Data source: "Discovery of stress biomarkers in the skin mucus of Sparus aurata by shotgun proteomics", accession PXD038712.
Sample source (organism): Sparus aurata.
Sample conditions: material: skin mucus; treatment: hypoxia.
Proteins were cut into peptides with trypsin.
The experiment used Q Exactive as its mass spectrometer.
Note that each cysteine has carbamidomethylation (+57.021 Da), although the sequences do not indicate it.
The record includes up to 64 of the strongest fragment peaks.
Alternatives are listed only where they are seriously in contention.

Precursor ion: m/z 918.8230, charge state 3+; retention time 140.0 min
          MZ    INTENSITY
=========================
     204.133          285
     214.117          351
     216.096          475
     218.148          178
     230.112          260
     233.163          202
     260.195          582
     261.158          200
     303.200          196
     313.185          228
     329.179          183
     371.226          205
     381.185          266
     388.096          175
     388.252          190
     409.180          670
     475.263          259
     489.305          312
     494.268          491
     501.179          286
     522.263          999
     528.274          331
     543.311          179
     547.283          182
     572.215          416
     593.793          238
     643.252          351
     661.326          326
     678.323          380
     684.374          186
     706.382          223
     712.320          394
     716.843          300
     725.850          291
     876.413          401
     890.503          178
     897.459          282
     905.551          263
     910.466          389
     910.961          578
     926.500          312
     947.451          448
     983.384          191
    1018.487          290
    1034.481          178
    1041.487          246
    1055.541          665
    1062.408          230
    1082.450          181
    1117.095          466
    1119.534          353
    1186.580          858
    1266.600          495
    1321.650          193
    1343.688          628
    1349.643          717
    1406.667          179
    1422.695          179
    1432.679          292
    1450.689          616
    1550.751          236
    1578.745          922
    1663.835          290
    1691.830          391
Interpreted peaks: 204.133 y2 +GK, 303.200 y3 +V, 1343.688 y13, 1117.095 y22^2, 409.180 b4, 522.263 b5 +L, 706.382 b14^2, 381.185 a4, 494.268 a5
Proposed peptide: AAEHLPALAVLSHTPDGATQTIAWVGK - low, 60%
Neutral mass: 2753.447 Da
Probably co-isolated: FLASGAMPGSPTSNAVFTAASQADWAAK (3+), giving 218.148 y2, 261.158 b2, 475.263 y4, 547.283 b6, 661.326 y6, 678.323 b7, 876.413 y8, 947.451 y9, 1018.487 y10, 1119.534 y11, 1266.600 y12, 1550.751 y15